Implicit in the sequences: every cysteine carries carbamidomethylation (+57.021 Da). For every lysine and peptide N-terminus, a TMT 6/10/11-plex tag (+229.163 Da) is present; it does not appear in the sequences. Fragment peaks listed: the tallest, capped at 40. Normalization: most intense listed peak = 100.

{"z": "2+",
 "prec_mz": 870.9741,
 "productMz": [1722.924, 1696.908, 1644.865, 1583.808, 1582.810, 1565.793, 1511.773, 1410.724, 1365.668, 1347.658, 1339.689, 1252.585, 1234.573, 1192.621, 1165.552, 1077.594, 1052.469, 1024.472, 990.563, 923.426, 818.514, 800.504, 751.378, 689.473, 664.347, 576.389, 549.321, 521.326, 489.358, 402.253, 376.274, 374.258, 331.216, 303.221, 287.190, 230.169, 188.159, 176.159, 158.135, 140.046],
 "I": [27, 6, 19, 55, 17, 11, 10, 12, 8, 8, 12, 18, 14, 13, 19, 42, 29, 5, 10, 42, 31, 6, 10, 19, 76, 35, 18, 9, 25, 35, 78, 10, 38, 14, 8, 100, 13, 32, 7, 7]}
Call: TAFDSGDELSIK, 0.99
Chemical formula: C71[13C]8H127N15[15N]2O26
Error: -0.6 ppm
Intensity explained: 78%
Cleavages seen: 10 of 11
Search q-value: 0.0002
Source protein: Histidine kinase/HSP90-like ATPase domain-containing protein (NEMVEDRAFT_v1g181671, A7RT97)
Protein positions: 127-138
Organism: Nematostella vectensis
Residues whose order the peaks leave open: G6-D7
Assignments:
230.169	whole tag
303.221	a1
331.216	b1
374.258	a2
376.274	y1
402.253	b2
489.358	y2
521.326	a3
549.321	b3
576.389	y3
664.347	b4
689.473	y4
751.378	b5
800.504	y5-H2O
818.514	y5
923.426	b7
990.563	y7
1024.472	a8
1052.469	b8
1077.594	y8
1165.552	b9
1192.621	y9
1234.573	b10-H2O
1252.585	b10
1339.689	y10
1347.658	b11-H2O
1365.668	b11
1410.724	y11

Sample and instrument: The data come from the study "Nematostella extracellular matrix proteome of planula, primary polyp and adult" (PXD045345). The sample is from Nematostella vectensis. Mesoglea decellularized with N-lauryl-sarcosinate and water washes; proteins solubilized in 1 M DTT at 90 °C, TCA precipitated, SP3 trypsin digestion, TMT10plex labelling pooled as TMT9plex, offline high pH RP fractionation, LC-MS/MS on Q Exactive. Recorded for this sample: material: decellularized mesoglea (extracellular matrix). Proteins were proteolysed with trypsin. Mass spectrometer used: Q Exactive.